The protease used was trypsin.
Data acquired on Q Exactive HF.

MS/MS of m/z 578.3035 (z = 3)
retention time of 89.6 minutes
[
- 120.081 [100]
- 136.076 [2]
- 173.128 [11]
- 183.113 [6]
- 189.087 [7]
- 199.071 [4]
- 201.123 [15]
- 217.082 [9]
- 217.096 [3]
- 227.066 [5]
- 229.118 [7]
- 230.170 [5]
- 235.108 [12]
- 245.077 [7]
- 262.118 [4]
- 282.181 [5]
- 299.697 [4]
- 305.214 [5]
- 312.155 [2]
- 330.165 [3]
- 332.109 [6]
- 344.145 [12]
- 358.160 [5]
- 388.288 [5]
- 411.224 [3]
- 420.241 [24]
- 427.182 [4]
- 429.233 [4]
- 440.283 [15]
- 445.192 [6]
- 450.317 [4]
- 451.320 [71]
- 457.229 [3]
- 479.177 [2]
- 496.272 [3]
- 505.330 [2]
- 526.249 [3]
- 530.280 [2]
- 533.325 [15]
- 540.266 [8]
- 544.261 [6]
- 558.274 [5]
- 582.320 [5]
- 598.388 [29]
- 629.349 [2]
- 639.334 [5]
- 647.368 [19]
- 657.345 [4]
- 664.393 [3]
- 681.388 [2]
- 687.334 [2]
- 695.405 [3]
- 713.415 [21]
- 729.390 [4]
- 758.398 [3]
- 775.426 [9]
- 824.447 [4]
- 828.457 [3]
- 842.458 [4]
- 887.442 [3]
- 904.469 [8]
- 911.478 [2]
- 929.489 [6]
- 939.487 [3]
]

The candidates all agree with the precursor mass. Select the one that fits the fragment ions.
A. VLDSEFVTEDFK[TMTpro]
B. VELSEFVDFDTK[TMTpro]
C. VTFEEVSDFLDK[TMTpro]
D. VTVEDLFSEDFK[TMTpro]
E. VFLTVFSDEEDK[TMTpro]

Answer: D (VTVEDLFSEDFK[TMTpro]).

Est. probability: 0.99
Assignments: 120.081 (imm(F)), 451.320 (y1), 598.388 (y2), 713.415 (y3), 201.123 (b2), 235.108 (internal FS), 344.145 (internal VED), 173.128 (a2), 217.082 (internal SE), 245.077 (internal ED), 189.087 (internal SE-28), 229.118 (internal VE), 544.261 (b5), 332.109 (internal SED), 929.489 (y5), 445.192 (internal TVED), 183.113 (b2-18), 305.214 (intact tag), 282.181 (b3-18), 639.334 (b6-18), 358.160 (internal EDL), 227.066 (internal ED-18), 429.233 (b4), 199.071 (internal SE-18), 824.447 (y4-18), 657.345 (b6), 842.458 (y4), 299.697 (y2^2), 217.096 (internal FS-18), 695.405 (y3-18), 330.165 (internal TVE), 411.224 (b4-18), 457.229 (internal VEDL), 526.249 (b5-18), 629.349 (a6), 911.478 (y5-18), 479.177 (internal FSED), 312.155 (internal TVE-18)